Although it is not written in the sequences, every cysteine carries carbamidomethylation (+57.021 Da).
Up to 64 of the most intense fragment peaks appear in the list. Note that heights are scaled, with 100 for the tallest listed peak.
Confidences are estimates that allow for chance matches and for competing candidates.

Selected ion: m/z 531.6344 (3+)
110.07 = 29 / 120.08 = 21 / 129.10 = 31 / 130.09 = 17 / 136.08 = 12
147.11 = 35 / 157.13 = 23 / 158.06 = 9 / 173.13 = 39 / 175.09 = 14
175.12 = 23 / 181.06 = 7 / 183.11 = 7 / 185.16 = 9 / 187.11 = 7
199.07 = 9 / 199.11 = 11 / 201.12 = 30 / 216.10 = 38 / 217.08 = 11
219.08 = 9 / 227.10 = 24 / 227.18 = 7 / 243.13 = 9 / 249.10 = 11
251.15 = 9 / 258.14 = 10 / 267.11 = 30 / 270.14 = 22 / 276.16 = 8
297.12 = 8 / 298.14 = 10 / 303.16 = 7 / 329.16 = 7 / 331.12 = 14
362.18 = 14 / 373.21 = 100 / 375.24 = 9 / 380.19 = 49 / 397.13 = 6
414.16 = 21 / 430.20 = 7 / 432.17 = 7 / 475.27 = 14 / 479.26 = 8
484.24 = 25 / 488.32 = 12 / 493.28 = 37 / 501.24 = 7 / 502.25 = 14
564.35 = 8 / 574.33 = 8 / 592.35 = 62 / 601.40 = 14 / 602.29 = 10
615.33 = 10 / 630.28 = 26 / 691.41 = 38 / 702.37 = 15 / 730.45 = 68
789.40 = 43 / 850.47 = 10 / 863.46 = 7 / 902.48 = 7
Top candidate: EHLLVVISSIEPEK
Probability correct: 0.99
Other candidates: none
Modifications: none
Molecular formula: C72H121N17O23
Theoretical neutral mass: 1591.8821 Da
Bond coverage: 12 of 13
Order not fixed by the main ion series: E1-H2
Ion assignments: {"y1": 147.11, "y2": 276.16, "y3": 373.21, "y3^2": 187.11, "y4": 502.25, "y5": 615.33, "y6": 702.37, "y7": 789.40, "y8": 902.48, "b2": 267.11, "b3": 380.19, "b4": 493.28, "b5": 592.35, "b6": 691.41, "y1-H2O": 129.10, "y1-NH3": 130.09, "y2-H2O": 258.14, "y4-H2O": 484.24, "b2-H2O": 249.10, "b3-H2O": 362.18, "b4-H2O": 475.27, "b5-H2O": 574.33, "a5": 564.35, "internal-IS-CO": 173.13, "internal-IS-H2O": 183.11, "internal-EP-CO": 199.11, "internal-IS": 201.12, "internal-EP": 227.10, "internal-LL": 227.18, "internal-IE": 243.13, "internal-HL": 251.15, "immonium H": 110.07}

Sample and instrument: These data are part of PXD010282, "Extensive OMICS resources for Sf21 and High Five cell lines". The study covers Spodoptera frugiperda and Trichoplusia ni. Sample conditions: strain: Sf21; material: cells; extract: tryptic peptides, high pH reversed-phase prefractionated; method: MaxQuant Andromeda peak list, HCD FTMS. The digestion used trypsin. Charge deconvolution was applied to those fragments whose charge was readable.